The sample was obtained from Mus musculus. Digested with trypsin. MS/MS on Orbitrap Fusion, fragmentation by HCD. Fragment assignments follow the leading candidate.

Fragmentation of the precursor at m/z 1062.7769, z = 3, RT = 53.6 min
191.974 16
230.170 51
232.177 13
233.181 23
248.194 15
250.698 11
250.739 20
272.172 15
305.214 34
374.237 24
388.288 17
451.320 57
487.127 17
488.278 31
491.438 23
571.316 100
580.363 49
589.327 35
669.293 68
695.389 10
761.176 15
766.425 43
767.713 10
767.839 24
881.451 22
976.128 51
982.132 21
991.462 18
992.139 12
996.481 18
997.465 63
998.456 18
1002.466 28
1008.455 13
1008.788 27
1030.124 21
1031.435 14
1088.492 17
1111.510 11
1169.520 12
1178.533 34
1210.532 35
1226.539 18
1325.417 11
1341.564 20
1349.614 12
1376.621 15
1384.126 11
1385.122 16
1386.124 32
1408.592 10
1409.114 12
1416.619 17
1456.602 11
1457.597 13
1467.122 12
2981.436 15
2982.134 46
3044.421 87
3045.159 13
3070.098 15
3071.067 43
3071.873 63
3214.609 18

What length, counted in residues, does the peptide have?
Length: 19 residues.

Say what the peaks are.
669.293	b3-98
451.320	y1
580.363	y2
766.425	y4
1210.532	y16^2
1178.533	y16-64^2
305.214	tag ion
488.278	b2-98
1002.466	y12^2
881.451	y5
1030.124	precursor-98^3
1341.564	y9
996.481	y6
1226.539	y8
1088.492	y14^2
1457.597	y10 13C
1111.510	y7
1456.602	y10
695.389	y3

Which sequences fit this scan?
{"(tmtpro)-S(ph)NT(ph)PM(ox)GDK(tmtpro)DDDDDDDADEK(tmtpro)": "99%"}

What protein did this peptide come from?
E3 ubiquitin-protein ligase UBR4 (Ubr4, A2AN08), residues 2719 to 2737.